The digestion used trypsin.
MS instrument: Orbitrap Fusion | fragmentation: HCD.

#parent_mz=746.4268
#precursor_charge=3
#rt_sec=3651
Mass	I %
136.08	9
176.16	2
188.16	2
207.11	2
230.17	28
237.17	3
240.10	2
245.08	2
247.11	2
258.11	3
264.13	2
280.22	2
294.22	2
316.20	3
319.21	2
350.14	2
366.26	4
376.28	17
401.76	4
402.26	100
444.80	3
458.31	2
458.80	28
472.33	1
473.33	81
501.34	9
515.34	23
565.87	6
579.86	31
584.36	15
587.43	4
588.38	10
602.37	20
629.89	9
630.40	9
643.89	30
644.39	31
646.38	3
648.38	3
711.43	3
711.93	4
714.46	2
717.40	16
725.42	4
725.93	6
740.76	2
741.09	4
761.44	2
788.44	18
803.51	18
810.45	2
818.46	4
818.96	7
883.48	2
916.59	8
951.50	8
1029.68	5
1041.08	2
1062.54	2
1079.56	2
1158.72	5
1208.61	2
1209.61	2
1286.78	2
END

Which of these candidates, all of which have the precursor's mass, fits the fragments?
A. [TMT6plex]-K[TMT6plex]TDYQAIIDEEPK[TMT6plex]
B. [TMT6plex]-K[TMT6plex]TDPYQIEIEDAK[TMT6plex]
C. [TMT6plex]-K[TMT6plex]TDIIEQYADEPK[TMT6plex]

Selected: C, [TMT6plex]-K[TMT6plex]TDIIEQYADEPK[TMT6plex]. Matching b and y ions: 9 for A, 6 for B and 23 for C.

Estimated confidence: 99%
Labelled peaks: [(136.08, "imm. Y"), (230.17, "tag ion"), (237.17, "y2²⁺"), (240.10, "int EQ-H2O"), (245.08, "int DE"), (258.11, "int EQ"), (294.22, "b1²⁺"), (350.14, "int YAD"), (376.28, "y1"), (402.26, "b3²⁺"), (458.80, "b4²⁺"), (473.33, "y2"), (515.34, "b5²⁺"), (579.86, "b6²⁺"), (584.36, "y3-H2O"), (587.43, "b1"), (602.37, "y3"), (643.89, "b7²⁺"), (644.39, "b7²⁺ iso1"), (717.40, "y4"), (725.42, "b8²⁺"), (725.93, "b8²⁺ iso1"), (740.76, "p-NH3³⁺"), (741.09, "p-NH3³⁺ iso1"), (788.44, "y5"), (803.51, "b3"), (818.46, "b10²⁺"), (818.96, "b10²⁺ iso1"), (916.59, "b4"), (951.50, "y6"), (1029.68, "b5"), (1062.54, "y7-NH3"), (1079.56, "y7"), (1158.72, "b6"), (1208.61, "y8"), (1209.61, "y8 iso1"), (1286.78, "b7")]